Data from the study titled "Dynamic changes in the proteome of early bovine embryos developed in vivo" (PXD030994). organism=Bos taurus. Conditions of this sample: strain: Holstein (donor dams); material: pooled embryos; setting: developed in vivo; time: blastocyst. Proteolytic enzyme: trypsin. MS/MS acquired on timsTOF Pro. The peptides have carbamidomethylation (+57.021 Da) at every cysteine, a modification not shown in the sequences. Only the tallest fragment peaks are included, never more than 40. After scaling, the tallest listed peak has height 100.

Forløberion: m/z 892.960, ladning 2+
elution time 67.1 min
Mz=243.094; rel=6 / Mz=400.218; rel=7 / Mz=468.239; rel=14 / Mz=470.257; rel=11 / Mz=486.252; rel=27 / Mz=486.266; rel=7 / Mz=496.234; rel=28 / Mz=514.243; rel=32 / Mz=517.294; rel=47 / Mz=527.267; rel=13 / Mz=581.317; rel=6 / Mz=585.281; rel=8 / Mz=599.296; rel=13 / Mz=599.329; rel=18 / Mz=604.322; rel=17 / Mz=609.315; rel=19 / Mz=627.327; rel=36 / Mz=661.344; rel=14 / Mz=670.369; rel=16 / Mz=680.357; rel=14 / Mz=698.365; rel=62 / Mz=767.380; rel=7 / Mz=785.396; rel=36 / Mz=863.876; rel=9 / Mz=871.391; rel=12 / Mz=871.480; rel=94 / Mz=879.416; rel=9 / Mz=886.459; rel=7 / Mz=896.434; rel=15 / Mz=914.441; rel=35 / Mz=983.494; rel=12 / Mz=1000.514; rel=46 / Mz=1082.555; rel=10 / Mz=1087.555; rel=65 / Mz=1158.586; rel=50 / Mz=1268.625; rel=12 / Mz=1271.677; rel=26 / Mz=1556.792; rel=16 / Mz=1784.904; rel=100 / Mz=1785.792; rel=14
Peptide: EVDGLLASEPLGSPVSSK
Posterior probability: 0.99
Modifications: none
Theoretical neutral mass: 1783.9204 Da
Cleavages seen: 9 of 17
From protein: Ataxin 2 like (ATXN2L, A0A3Q1MR95)
Protein positions: 583-600
Observed mass: 1783.905 Da
Order not fixed by the main ion series: E1-V2, D3-L5, P10-L11, P14-K18
Peaks accounted for: a5+ at 486.252, b5-H2O+ at 496.234, b5+ at 514.243, y5+ at 517.294, a6+ at 599.329, y6+ at 604.322, b6-H2O+ at 609.315, b6+ at 627.327, y7+ at 661.344, a7+ at 670.369, b7-H2O+ at 680.357, b7+ at 698.365, b8-H2O+ at 767.380, b8+ at 785.396, y9+ at 871.480, b9-H2O+ at 896.434, b9+ at 914.441, y10-NH3+ at 983.494, y10+ at 1000.514, y11+ at 1087.555, y12+ at 1158.586, b13+ at 1268.625, y13+ at 1271.677, y16+ at 1556.792, parent+ at 1784.904